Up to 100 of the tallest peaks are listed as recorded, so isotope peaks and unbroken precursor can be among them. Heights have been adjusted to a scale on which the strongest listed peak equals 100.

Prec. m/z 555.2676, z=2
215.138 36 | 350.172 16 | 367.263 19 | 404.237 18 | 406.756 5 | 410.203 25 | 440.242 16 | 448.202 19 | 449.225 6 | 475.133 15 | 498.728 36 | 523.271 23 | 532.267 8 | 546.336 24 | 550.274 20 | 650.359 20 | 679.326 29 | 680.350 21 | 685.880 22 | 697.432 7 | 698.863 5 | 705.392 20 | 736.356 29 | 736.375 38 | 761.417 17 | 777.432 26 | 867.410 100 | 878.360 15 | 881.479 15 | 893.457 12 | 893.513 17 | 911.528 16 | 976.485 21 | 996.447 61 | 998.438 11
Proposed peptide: IEMGFEIDR
Confidence: strong
Mods: none; Chemical formula: C48H76N12O16S; Calculated monoisotopic mass: 1108.5223 Da; Precursor mass error: -1.5 ppm; Bonds covered: 4 of 8; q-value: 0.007; Neutral mass: 1108.521 Da; Residues the ladder does not order: G4-F5, E6-R9
Matched peaks:
215.138,a2
498.728,y8^2+
532.267,y4
736.356,y6
867.410,y7
996.447,y8

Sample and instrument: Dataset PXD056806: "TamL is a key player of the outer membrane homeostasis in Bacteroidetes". The sample analysed here came from Flavobacterium johnsoniae. The protein sample was treated with trypsin for digestion. Measured on timsTOF Pro.